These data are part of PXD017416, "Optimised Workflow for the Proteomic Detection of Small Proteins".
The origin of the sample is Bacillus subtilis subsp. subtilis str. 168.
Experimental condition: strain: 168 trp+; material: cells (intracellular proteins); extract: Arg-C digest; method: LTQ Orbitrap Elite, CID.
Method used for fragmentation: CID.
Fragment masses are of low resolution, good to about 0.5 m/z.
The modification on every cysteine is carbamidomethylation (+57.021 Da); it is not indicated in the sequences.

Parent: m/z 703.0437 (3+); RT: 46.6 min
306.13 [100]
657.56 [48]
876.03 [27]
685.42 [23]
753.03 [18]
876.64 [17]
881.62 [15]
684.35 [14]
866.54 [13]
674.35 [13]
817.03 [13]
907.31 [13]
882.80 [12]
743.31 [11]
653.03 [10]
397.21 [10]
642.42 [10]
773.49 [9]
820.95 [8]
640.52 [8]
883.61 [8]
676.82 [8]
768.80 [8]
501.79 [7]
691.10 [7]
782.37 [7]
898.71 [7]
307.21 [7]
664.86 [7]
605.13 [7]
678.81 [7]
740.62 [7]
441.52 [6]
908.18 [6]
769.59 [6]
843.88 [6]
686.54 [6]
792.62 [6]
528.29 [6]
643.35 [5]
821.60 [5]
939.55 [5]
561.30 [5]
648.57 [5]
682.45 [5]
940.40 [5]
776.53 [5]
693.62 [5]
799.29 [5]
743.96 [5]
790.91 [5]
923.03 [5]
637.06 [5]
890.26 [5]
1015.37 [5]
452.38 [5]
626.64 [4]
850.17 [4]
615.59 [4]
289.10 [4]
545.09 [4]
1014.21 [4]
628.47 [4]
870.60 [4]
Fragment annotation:
y5	561.30
y6	674.35
y7	773.49
y9 2+	501.79
y13 2+	753.03
y14 2+	817.03
y15 2+	866.54
y16 2+	923.03
Proposed peptides:
1) DFIVKPFEETKVLEAVSR | 0.90
Modified residues: none
Theoretical neutral mass: 2106.1361 Da
Explained intensity: 13%
Bond coverage: 8 of 17
Precursor neutral mass: 2106.109 Da
Stretches of unproven order: D1-F2, P6-E9, T10-K11, E14-R18